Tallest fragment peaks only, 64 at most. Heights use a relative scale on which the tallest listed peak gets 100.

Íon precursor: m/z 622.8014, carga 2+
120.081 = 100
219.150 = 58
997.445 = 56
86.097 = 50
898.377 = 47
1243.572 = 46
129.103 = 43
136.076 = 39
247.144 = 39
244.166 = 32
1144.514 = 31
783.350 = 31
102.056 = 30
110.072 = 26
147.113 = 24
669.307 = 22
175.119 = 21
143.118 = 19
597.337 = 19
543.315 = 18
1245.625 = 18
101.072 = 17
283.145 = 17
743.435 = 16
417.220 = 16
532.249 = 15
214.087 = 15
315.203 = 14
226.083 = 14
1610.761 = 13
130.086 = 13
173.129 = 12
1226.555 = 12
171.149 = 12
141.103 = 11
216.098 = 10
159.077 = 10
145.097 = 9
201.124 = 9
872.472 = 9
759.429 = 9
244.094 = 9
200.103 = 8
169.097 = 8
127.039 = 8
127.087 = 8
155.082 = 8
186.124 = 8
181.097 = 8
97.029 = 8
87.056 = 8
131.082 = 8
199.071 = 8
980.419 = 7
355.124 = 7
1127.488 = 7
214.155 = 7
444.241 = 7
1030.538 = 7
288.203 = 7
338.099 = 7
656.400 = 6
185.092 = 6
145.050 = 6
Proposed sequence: ENEESIVEAPK (confidence 99%)
Mass error: -4.0 ppm
Share of listed intensity explained: 28%
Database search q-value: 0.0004
Taxon: Mus musculus
Observed mass: 1243.588 Da
Order not fixed by the main ion series: E1-N2
Fragment ions: 86.097 [Imm-L/I]; 87.056 [Imm-N]; 102.056 [a1]; 129.103 [y1-H2O]; 130.086 [y1-NH3]; 147.113 [y1]; 216.098 [a2]; 226.083 [b2-H2O]; 244.094 [b2]; 244.166 [y2]; 315.203 [y3]; 355.124 [b3-H2O]; 444.241 [y4]; 543.315 [y5]; 656.400 [y6]; 743.435 [y7]; 783.350 [b7-H2O]; 872.472 [y8]

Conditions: The sample is from Mus musculus. The sample: strain: NOD; material: pancreatic islets. Protease: trypsin. Acquired on timsTOF. Fragment m/z values are singly charged equivalents where a charge could be assigned, and as recorded otherwise.